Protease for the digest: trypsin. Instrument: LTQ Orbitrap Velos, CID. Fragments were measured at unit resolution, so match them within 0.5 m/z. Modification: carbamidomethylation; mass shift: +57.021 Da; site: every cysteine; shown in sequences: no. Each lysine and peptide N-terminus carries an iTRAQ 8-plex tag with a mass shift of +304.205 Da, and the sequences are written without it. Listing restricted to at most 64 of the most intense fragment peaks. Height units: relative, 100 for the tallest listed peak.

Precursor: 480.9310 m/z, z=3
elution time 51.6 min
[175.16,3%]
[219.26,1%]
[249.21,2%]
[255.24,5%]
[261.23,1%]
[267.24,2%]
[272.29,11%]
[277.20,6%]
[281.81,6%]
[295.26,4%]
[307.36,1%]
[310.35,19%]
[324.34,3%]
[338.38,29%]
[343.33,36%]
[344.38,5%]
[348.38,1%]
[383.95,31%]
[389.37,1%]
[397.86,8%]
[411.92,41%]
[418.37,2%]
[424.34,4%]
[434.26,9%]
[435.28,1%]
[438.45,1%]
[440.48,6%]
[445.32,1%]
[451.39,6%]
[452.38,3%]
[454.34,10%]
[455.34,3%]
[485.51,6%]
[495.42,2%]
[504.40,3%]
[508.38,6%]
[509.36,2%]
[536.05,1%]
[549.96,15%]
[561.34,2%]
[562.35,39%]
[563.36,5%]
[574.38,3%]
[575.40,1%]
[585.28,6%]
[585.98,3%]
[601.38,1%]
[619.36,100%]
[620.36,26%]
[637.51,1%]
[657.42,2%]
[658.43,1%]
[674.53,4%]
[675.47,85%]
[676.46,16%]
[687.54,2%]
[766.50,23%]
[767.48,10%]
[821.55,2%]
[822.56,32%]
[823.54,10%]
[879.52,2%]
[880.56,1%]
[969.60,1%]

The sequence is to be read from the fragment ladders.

For the precursor at m/z 480.9310 in charge state 3+, the neutral mass is 1439.771 Da.

Beginning at water plus a proton (19.018), read the y ions from the C-terminus:
y1 175.16: +156.14 = R
y2 272.29: +97.13 = P
y3 343.33: +71.04 = A
y5 619.36: +276.03 = a gap (could be E + F, or E + M(+15.99), or L/I + Y, in either order)
y6 766.50: +147.14 = F
y7 879.52: +113.02 = L/I
Difference between MH+ and the last y ion: 561.26 = a gap (could be A + W, or C(+57.02) + P, or E + Q, or R + T, after taking off the terminal +304.21, in either order)

In the b series, reading runs from the N-terminus and begins at a proton (1.007):
b1 434.26: +433.25 = E with the terminal +304.21
b2 562.35: +128.09 = Q
b3 675.47: +113.12 = L/I
b4 822.56: +147.09 = F
b5 969.60: +147.04 = F

The complement of y 343.33 lies 128.86 from b 969.60: E

The peptide EQLFFEAPR is the match, with a theoretical mass of 1439.772 Da. Caveat: nothing in these steps tells L from I.

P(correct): 99%
Peak labels:
175.16  y1
255.24  y2-NH3
272.29  y2
310.35  y5++
338.38  b3++
343.33  y3
383.95  y6++
411.92  b4++
434.26  b1
435.28  b1 isotope
440.48  y7++
454.34  y4-H2O
485.51  b5++
495.42  y8-H2O++
504.40  y8++
549.96  b6++
562.35  b2
563.36  b2 isotope
619.36  y5
620.36  y5 isotope
657.42  b3-H2O
658.43  b3-H2O isotope
675.47  b3
676.46  b3 isotope
766.50  y6
767.48  y6 isotope
822.56  b4
823.54  b4 isotope
879.52  y7
880.56  y7 isotope
969.60  b5